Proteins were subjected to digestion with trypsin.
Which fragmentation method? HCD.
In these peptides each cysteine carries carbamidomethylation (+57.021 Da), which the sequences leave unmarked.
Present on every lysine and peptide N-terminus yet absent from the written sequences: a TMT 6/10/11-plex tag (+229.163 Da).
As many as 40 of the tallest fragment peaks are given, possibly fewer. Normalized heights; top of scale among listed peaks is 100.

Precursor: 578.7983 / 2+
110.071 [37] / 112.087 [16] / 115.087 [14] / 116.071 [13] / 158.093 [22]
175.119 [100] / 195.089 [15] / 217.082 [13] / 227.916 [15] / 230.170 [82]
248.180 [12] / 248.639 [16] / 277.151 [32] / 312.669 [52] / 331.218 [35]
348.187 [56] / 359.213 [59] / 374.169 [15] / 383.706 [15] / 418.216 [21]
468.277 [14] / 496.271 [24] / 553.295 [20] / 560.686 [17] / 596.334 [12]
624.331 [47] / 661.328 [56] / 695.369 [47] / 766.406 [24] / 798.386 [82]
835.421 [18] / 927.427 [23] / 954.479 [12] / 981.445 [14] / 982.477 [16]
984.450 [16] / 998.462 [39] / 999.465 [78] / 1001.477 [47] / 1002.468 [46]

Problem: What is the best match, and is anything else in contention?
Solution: EHGAAASER, 99%

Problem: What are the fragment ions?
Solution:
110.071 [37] [H immonium] / 112.087 [16] [R-17 immonium] / 115.087 [14] [n/a] / 116.071 [13] [n/a] / 158.093 [22] [y1-17]
175.119 [100] [y1] / 195.089 [15] [int HG] / 217.082 [13] [int SE] / 227.916 [15] [n/a] / 230.170 [82] [intact tag]
248.180 [12] [n/a] / 248.639 [16] [n/a] / 277.151 [32] [n/a] / 312.669 [52] [b4^2+] / 331.218 [35] [a1]
348.187 [56] [b5^2+] / 359.213 [59] [b1] / 374.169 [15] [y3-17] / 383.706 [15] [b6^2+] / 418.216 [21] [b7-18^2+]
468.277 [14] [a2] / 496.271 [24] [b2] / 553.295 [20] [b3] / 560.686 [17] [n/a] / 596.334 [12] [a4]
624.331 [47] [b4] / 661.328 [56] [y7] / 695.369 [47] [b5] / 766.406 [24] [b6] / 798.386 [82] [y8]
835.421 [18] [b7-18] / 927.427 [23] [n/a] / 954.479 [12] [n/a] / 981.445 [14] [n/a] / 982.477 [16] [b8]
984.450 [16] [n/a] / 998.462 [39] [n/a] / 999.465 [78] [n/a] / 1001.477 [47] [n/a] / 1002.468 [46] [n/a]

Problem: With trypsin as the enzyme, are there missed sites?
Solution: No, none.